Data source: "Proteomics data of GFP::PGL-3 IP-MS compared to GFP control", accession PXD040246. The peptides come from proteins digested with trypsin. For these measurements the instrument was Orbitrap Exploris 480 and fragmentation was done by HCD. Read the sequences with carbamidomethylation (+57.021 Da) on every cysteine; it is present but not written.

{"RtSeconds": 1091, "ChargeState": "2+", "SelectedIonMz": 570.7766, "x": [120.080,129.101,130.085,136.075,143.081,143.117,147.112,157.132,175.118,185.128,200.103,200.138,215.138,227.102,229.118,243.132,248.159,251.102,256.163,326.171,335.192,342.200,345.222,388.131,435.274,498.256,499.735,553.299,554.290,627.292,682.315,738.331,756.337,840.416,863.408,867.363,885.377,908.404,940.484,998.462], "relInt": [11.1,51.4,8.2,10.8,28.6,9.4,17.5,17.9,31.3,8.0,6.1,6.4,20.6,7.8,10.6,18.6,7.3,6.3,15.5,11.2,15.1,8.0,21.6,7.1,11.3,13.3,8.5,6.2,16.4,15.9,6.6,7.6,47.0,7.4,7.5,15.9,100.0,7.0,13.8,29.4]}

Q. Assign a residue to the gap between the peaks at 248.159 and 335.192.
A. The step is 87.033; serine (S) has residue mass 87.032 and matches it.

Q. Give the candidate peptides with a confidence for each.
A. AAIEEEYSTK, confident

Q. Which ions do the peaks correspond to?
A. 147.112 -> y1+ | 248.159 -> y2+ | 335.192 -> y3+ | 498.256 -> y4+ | 627.292 -> y5+ | 756.337 -> y6+ | 885.377 -> y7+ | 998.462 -> y8+ | 499.735 -> y8++ | 143.081 -> b2+ | 256.163 -> b3+ | 129.101 -> y1-H2O+ | 130.085 -> y1-NH3+ | 738.331 -> y6-H2O+ | 867.363 -> y7-H2O+ | 157.132 -> internal-AI-CO | 185.128 -> internal-AI | 215.138 -> internal-IE-CO | 243.132 -> internal-IE | 251.102 -> internal-YS | 388.131 -> internal-EEE | 136.075 -> Y immonium

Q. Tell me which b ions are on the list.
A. b2 and b3.

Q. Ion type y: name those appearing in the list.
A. y1, y2, y3, y4, y5, y6, y7 and y8.

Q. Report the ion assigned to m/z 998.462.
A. m/z 998.462 is assigned as y8+, that is, the last 8 residues (IEEEYSTK), charge 1+.